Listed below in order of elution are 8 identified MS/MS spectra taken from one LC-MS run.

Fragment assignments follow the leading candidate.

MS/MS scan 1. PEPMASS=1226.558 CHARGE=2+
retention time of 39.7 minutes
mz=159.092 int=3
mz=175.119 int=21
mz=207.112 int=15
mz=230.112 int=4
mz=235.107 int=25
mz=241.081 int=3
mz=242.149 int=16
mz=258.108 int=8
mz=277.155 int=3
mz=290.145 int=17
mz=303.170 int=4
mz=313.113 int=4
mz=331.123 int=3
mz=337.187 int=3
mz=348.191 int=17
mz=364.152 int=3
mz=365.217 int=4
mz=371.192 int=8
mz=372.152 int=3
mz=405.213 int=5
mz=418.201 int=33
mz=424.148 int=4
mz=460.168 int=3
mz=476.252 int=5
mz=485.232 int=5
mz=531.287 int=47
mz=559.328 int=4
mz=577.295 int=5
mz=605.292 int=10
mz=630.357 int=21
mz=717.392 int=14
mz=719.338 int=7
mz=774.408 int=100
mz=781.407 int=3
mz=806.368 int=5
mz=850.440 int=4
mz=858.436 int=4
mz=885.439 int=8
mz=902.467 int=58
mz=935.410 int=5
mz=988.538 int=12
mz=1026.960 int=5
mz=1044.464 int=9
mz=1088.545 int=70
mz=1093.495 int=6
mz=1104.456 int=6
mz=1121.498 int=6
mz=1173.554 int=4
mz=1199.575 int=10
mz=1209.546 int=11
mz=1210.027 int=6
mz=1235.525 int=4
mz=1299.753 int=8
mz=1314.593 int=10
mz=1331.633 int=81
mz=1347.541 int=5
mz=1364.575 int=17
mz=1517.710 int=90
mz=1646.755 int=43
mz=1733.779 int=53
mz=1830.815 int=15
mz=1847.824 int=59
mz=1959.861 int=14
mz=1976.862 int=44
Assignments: {"159.092": "imm W", "175.119": "y1", "207.112": "a2", "230.112": "int(QE-CO)", "235.107": "b2", "242.149": "int(LQ)", "258.108": "int(QE)", "277.155": "int(YL)", "290.145": "y2", "313.113": "int(ENS-H2O)", "331.123": "int(ENS)", "348.191": "b3", "371.192": "int(LQE)", "372.152": "int(QEN)", "405.213": "int(YLQ)", "418.201": "y3", "460.168": "int(ENSE)", "476.252": "b4", "485.232": "int(LQEN)", "531.287": "y4", "577.295": "a5", "605.292": "b5", "630.357": "y5", "717.392": "y6", "719.338": "b6", "774.408": "y7", "806.368": "b7", "885.439": "y8-NH3", "902.467": "y8", "935.410": "b8", "1044.464": "y17-NH3²⁺", "1088.545": "y9", "1093.495": "a9", "1104.456": "b9-NH3", "1121.498": "b9", "1199.575": "y10-H2O", "1235.525": "b10", "1314.593": "y11-NH3", "1331.633": "y11", "1347.541": "b11-NH3", "1364.575": "b11", "1517.710": "y12", "1646.755": "y13", "1733.779": "y14", "1830.815": "y15-NH3", "1847.824": "y15", "1959.861": "y16-NH3", "1976.862": "y16"}
Suggested sequence: AYLQENSEWNEWQGSVLQDR
Chance of being right: 99%
Other candidates: none close
Calculated mass: 2451.1091 Da; Order taken from the database: A1-Y2

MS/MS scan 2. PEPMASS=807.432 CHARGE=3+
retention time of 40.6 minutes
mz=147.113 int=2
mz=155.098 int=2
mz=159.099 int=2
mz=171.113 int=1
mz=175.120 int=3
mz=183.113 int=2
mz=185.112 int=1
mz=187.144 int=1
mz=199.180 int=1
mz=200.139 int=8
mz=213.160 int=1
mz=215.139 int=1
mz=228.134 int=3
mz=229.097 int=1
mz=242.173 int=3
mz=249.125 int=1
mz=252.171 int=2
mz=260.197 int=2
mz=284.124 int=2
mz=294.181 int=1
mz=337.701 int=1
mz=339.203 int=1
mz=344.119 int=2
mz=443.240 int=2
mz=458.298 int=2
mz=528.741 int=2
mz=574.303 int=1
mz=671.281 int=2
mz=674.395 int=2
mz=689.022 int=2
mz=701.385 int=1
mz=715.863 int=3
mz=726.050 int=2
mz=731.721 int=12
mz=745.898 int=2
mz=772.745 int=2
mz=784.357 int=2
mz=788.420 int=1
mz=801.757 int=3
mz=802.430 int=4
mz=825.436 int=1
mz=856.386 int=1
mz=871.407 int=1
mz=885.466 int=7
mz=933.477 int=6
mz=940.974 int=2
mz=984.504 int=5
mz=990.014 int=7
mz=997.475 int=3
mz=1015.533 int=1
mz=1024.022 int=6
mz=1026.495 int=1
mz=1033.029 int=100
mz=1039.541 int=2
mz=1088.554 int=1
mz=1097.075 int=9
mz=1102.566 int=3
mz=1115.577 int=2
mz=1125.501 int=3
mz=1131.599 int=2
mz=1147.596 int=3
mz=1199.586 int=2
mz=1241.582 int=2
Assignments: {"175.120": "y1", "187.144": "int(TL-CO)", "200.139": "a2", "215.139": "int(TL)", "228.134": "b2", "337.701": "y5²⁺", "339.203": "b3-NH3", "674.395": "y5", "689.022": "y18³⁺", "701.385": "b13²⁺", "731.721": "y19³⁺", "745.898": "y13²⁺", "801.757": "precursor-NH3³⁺", "802.430": "y14²⁺", "940.974": "y16²⁺", "984.504": "y17²⁺", "1024.022": "y18-H2O²⁺", "1033.029": "y18²⁺", "1088.554": "y19-NH3²⁺", "1097.075": "y19²⁺", "1115.577": "y9-NH3"}
Suggested sequence: NLKPSNYLSSAILETDETLRR
Chance of being right: 90%
Other candidates: none close
Calculated mass: 2419.2707 Da; Order taken from the database: N1-L2, N6-Y7, S9-L13, E14-D16, E17-R20

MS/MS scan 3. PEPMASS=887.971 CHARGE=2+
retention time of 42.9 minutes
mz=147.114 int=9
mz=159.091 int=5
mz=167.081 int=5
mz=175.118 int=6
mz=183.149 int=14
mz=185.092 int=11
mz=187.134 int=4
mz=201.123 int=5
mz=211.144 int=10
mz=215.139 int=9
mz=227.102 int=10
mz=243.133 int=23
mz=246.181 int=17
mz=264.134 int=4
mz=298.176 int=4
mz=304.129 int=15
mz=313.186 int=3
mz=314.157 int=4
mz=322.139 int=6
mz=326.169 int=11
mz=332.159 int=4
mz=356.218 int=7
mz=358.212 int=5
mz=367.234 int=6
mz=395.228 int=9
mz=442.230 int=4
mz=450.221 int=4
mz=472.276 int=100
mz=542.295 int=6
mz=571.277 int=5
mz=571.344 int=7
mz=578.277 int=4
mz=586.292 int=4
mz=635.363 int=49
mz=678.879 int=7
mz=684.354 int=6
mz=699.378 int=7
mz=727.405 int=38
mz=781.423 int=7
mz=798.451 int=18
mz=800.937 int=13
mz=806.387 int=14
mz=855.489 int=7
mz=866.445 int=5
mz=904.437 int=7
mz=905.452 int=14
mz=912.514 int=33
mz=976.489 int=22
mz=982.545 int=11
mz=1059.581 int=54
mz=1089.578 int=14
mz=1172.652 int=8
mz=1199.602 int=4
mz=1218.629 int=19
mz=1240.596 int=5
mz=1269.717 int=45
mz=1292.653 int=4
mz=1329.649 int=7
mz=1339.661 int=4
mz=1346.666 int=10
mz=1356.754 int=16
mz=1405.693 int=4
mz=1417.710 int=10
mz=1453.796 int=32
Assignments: {"147.114": "y1", "167.081": "int(PS-H2O)", "183.149": "int(PI-CO)", "185.092": "int(PS)", "211.144": "int(PI)", "227.102": "int(PE)", "246.181": "y2", "298.176": "int(SPI)", "304.129": "b3-H2O", "322.139": "b3", "326.169": "int(VPE)", "332.159": "int(SFP)", "358.212": "int(PIF)", "395.228": "int(PSPI)", "472.276": "y4", "542.295": "int(PSPIF)", "571.344": "y5", "635.363": "y12²⁺", "678.879": "y13²⁺", "727.405": "y14²⁺", "800.937": "y15²⁺", "855.489": "y8", "912.514": "y9", "1059.581": "y10", "1269.717": "y12", "1356.754": "y13", "1453.796": "y14"}
Suggested sequence: SSFPSPIFGGNLVPEVK
Chance of being right: 99%
Other candidates: none close
Calculated mass: 1773.9301 Da; Order taken from the database: P6-I7, G10-L12, P14-E15

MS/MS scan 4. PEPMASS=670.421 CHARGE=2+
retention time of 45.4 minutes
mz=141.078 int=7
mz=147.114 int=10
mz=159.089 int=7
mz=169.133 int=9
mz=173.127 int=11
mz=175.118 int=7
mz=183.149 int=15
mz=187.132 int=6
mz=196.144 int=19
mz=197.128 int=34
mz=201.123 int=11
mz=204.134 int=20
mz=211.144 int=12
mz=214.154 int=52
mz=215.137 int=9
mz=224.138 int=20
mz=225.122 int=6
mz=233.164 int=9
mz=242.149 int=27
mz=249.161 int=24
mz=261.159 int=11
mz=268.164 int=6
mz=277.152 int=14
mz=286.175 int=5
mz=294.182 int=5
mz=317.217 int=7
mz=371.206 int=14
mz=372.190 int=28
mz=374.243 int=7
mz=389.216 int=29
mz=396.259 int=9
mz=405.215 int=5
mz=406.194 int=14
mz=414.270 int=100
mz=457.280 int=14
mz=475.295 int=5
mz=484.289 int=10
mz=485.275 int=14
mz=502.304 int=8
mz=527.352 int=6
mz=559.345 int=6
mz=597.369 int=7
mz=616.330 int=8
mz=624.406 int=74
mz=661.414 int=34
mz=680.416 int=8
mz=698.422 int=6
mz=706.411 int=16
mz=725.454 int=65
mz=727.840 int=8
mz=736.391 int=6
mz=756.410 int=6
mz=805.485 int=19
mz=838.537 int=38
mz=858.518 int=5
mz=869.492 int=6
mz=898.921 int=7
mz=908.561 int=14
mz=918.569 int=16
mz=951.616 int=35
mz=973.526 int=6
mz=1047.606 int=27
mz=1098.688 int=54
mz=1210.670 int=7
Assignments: {"147.114": "y1", "183.149": "int(PL-CO)", "197.128": "int(LT-H2O)", "204.134": "y2", "211.144": "int(PL)", "214.154": "a2", "215.137": "int(LT)", "224.138": "b2-H2O", "225.122": "b2-NH3", "233.164": "int(LF-CO)", "242.149": "b2", "261.159": "int(LF)", "268.164": "int(PLG)", "317.217": "y3", "371.206": "b3-H2O", "372.190": "b3-NH3", "374.243": "int(LFL)", "389.216": "b3", "396.259": "y4-H2O", "414.270": "y4", "484.289": "b4-H2O", "485.275": "b4-NH3", "502.304": "b4", "527.352": "y5", "597.369": "b5-H2O", "624.406": "y6", "661.414": "precursor-H2O²⁺", "698.422": "b6-H2O", "725.454": "y7", "838.537": "y8", "908.561": "b8-H2O", "951.616": "y9", "1098.688": "y10"}
Suggested sequence: QLFLLTPLPLGK
Chance of being right: 99%
Other candidates: none close
Calculated mass: 1338.8275 Da; Order taken from the database: Q1-L2

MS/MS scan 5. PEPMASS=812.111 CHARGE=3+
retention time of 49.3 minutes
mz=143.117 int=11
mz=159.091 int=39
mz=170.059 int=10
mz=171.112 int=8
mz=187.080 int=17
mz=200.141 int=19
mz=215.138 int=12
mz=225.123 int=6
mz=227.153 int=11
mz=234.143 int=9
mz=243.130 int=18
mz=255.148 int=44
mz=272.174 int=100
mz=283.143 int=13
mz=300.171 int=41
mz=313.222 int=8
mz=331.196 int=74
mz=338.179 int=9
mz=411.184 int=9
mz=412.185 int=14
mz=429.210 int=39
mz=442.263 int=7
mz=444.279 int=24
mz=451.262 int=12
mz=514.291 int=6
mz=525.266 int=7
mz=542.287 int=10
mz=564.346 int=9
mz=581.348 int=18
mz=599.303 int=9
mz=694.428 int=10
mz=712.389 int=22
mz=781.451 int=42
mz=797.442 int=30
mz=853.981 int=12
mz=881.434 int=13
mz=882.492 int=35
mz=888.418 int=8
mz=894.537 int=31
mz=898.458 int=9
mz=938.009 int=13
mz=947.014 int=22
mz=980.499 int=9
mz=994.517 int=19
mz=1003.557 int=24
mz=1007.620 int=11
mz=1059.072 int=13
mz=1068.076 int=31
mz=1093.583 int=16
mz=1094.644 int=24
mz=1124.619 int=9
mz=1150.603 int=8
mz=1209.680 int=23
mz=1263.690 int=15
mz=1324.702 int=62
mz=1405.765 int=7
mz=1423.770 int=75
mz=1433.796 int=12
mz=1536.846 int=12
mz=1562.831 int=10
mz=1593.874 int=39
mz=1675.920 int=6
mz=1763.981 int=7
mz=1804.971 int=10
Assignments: {"143.117": "int(GL-CO)", "159.091": "imm W", "171.112": "int(GL)", "234.143": "y2", "272.174": "a2", "300.171": "b2", "331.196": "y3", "338.179": "int(SLH)", "429.210": "b3", "444.279": "y4", "451.262": "int(LSLH)", "712.389": "y13²⁺", "781.451": "y7", "797.442": "y15²⁺", "853.981": "y16²⁺", "882.492": "y17²⁺", "894.537": "y8", "898.458": "b8", "938.009": "y18-H2O²⁺", "947.014": "y18²⁺", "1003.557": "y19²⁺", "1007.620": "y9", "1059.072": "y20-H2O²⁺", "1068.076": "y20²⁺", "1094.644": "y10", "1124.619": "y21²⁺", "1209.680": "y11", "1324.702": "y12", "1405.765": "y13-H2O", "1423.770": "y13", "1536.846": "y14", "1593.874": "y15", "1763.981": "y17"}
Suggested sequence: WLELEGLGIVDDSLLSLHLPSK
Chance of being right: 99%
Other candidates: none close
Calculated mass: 2433.3155 Da; Order taken from the database: S16-H18, S21-K22

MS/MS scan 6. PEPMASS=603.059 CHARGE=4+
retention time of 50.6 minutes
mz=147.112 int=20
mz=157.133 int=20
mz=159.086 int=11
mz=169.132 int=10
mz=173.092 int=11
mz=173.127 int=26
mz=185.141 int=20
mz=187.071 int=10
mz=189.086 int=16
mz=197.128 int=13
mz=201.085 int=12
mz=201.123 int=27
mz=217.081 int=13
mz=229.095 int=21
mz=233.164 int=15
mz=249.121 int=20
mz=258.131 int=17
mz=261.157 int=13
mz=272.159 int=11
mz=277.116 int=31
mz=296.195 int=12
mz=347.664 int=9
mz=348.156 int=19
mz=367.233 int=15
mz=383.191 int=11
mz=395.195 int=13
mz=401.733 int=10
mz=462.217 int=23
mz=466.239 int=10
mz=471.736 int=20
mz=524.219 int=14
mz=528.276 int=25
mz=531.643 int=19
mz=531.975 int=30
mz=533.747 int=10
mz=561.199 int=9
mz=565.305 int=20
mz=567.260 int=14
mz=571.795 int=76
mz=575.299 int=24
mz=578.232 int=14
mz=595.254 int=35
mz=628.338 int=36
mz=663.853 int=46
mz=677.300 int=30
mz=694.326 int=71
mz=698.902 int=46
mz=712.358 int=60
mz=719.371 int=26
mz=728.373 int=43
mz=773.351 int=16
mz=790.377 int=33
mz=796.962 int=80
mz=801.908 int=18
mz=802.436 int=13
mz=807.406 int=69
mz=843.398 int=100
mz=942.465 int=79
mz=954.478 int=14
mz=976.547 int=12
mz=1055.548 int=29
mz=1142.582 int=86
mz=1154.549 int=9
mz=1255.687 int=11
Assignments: {"147.112": "y1", "173.092": "int(EA-CO)", "173.127": "int(LS-CO)", "187.071": "int(DA)", "201.085": "int(EA)", "201.123": "int(LS)", "229.095": "b2", "233.164": "int(LF-CO)", "249.121": "int(FE-CO)", "261.157": "int(LF)", "272.159": "int(ALS)", "277.116": "int(FE)", "347.664": "b7²⁺", "348.156": "int(FEA)", "462.217": "y4", "471.736": "y8²⁺", "524.219": "b5", "528.276": "y9²⁺", "533.747": "b10-NH3²⁺", "567.260": "a6", "571.795": "y10²⁺", "575.299": "y5", "578.232": "b6-NH3", "595.254": "b6", "628.338": "y11²⁺", "663.853": "y12²⁺", "677.300": "b7-NH3", "694.326": "b7", "712.358": "y6", "719.371": "y13-H2O²⁺", "728.373": "y13²⁺", "790.377": "b8-NH3", "801.908": "y14²⁺", "807.406": "b8", "843.398": "y7", "942.465": "y8", "954.478": "b9", "1055.548": "y9", "1142.582": "y10", "1154.549": "b11"}
Suggested sequence: NNASHAVLFEALSLVMHLDAEK
Chance of being right: 99%
Other candidates: none close
Calculated mass: 2408.2158 Da; Order taken from the database: A3-H5, D19-E21

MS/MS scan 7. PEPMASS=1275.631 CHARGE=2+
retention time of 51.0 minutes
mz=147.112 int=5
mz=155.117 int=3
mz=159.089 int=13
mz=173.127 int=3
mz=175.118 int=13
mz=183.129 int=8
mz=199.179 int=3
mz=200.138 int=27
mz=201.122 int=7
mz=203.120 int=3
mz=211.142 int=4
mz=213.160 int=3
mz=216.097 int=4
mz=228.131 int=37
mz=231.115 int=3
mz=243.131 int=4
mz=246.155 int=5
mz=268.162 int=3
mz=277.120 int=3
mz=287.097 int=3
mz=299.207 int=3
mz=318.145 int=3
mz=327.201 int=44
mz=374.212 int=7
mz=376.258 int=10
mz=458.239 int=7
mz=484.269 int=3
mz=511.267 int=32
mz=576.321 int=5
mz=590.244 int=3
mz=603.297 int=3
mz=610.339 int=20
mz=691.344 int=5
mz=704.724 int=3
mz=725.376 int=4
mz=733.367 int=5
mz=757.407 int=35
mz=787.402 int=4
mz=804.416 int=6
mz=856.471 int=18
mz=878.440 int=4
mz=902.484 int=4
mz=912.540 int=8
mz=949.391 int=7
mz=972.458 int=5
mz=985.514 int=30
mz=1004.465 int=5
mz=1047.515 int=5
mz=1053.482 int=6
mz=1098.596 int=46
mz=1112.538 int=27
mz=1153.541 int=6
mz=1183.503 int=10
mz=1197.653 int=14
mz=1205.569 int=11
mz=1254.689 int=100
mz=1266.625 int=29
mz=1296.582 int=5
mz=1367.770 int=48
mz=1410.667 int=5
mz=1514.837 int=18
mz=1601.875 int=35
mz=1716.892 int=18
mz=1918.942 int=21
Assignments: {"175.118": "y1", "200.138": "a2", "203.120": "int(VM-CO)", "213.160": "int(IV)", "228.131": "b2", "231.115": "int(VM)", "243.131": "int(LE)", "246.155": "y2", "299.207": "a3", "318.145": "int(VMS)", "327.201": "b3", "374.212": "y3", "458.239": "b4", "511.267": "y4", "610.339": "y5", "757.407": "y6", "856.471": "y7", "949.391": "b9", "985.514": "y8", "1098.596": "y9", "1112.538": "y20²⁺", "1153.541": "y21-NH3²⁺", "1183.503": "b11", "1197.653": "y10", "1254.689": "y11", "1266.625": "precursor-H2O²⁺", "1296.582": "b12", "1367.770": "y12", "1514.837": "y13", "1601.875": "y14", "1716.892": "y15", "1918.942": "y17"}
Suggested sequence: NIVMSSDSDSFIGVLEVFVHQAR
Chance of being right: 99%
Other candidates: none close
Calculated mass: 2549.2584 Da; Order taken from the database: N1-I2, D7-S8

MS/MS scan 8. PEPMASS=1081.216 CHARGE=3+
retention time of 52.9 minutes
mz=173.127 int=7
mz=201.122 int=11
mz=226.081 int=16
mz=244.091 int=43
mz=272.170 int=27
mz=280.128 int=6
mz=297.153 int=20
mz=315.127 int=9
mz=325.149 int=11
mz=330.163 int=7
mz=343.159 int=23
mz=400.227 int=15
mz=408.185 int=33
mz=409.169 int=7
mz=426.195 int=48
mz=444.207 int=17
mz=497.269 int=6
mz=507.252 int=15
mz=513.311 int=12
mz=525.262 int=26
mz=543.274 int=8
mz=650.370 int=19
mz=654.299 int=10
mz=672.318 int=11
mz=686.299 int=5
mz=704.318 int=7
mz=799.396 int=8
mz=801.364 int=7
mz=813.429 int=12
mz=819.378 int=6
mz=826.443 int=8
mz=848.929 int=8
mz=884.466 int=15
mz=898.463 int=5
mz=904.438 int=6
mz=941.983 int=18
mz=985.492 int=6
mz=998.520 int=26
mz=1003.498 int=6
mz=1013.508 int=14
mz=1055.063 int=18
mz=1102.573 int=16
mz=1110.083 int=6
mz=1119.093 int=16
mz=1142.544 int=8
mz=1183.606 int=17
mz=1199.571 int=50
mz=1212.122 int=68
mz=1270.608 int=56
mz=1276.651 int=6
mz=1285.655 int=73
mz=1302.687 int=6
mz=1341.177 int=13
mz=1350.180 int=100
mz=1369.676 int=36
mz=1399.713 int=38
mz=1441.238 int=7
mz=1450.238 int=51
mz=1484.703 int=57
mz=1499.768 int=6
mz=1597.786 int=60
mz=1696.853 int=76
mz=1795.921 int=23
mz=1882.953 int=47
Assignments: {"173.127": "int(VT-CO)", "201.122": "int(VT)", "226.081": "b2-H2O", "244.091": "b2", "272.170": "y2", "315.127": "int(GEQ)", "325.149": "b3-H2O", "330.163": "int(TVE)", "343.159": "b3", "400.227": "y3", "426.195": "b4-H2O", "444.207": "b4", "513.311": "y4", "525.262": "b5-H2O", "543.274": "b5", "650.370": "y5", "654.299": "b6-H2O", "672.318": "b6", "799.396": "y14²⁺", "801.364": "b7-H2O", "813.429": "y6", "819.378": "b7", "848.929": "y15²⁺", "884.466": "y7", "898.463": "y16²⁺", "941.983": "y17²⁺", "998.520": "y18²⁺", "1013.508": "y8", "1055.063": "y19²⁺", "1110.083": "y20-H2O²⁺", "1119.093": "y20²⁺", "1142.544": "y9", "1183.606": "y21²⁺", "1199.571": "y10", "1212.122": "y22²⁺", "1270.608": "y11", "1276.651": "y23-H2O²⁺", "1285.655": "y23²⁺", "1341.177": "y24-H2O²⁺", "1350.180": "y24²⁺", "1369.676": "y12", "1399.713": "y25²⁺", "1441.238": "y26-H2O²⁺", "1450.238": "y26²⁺", "1484.703": "y13", "1499.768": "y27²⁺", "1597.786": "y14", "1696.853": "y15", "1795.921": "y16", "1882.953": "y17"}
Suggested sequence: ENVTVEFGEQILSVVIDVAGEEAYHLQPR
Chance of being right: 99%
Other candidates: none close
Calculated mass: 3240.6303 Da; Order taken from the database: E1-N2, P28-R29

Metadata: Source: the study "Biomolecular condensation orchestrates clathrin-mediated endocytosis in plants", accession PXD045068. This one is from Arabidopsis thaliana. Recorded for this sample: strain: PSB-D; material: cell suspension culture. The peptides come from proteins digested with trypsin. Data acquired on Q Exactive.